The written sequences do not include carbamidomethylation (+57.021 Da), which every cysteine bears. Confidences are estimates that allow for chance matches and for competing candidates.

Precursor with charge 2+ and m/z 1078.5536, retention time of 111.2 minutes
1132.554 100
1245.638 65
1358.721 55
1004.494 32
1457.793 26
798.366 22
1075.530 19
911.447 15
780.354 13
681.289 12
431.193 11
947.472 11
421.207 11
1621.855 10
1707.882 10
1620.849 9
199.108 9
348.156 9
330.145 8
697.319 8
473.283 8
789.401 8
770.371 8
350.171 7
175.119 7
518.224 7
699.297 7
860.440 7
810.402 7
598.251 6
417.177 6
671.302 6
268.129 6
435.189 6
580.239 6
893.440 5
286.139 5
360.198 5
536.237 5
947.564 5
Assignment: TPSYSYVIIGAGSAGCVLANR
Probability: 90%
Modifications: only the fixed ones | Calculated monoisotopic mass: 2155.0732 Da | Precursor error: +9.0 ppm | Intensity explained: 94% | Backbone bonds with an ion: 16 of 20 | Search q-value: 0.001 | Species: Dicentrarchus labrax | Precursor neutral mass: 2155.093 Da
Peak identities: y1+ = 175.119, b2+ = 199.108, b3-H2O+ = 268.129, b3+ = 286.139, internal PSY-H2O = 330.145, internal PSY = 348.156, internal SYV = 350.171, y3+ = 360.198, b4-H2O+ = 431.193, internal PSYS = 435.189, y4+ = 473.283, b5-H2O+ = 518.224, b5+ = 536.237, internal PSYSY = 598.251, a6+ = 671.302, b6-H2O+ = 681.289, internal PSYSYV = 697.319, b6+ = 699.297, a7+ = 770.371, b7-H2O+ = 780.354, y7+ = 789.401, b7+ = 798.366, y8+ = 860.440, b8-H2O+ = 893.440, b8+ = 911.447, y9+ = 947.472, y10+ = 1004.494, y11+ = 1075.530, y12+ = 1132.554, y13+ = 1245.638, y14+ = 1358.721, y15+ = 1457.793, y16+ = 1620.849, y16+ isotope = 1621.855, y17+ = 1707.882

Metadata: The sample is from Dicentrarchus labrax. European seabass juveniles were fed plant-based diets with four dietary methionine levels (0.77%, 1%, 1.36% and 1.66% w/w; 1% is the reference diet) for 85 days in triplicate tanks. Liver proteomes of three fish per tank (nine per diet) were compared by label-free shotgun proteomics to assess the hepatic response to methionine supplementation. Sample conditions: material: liver; time: 85 days of feeding. Protease for the digest: trypsin. Recorded on Q Exactive.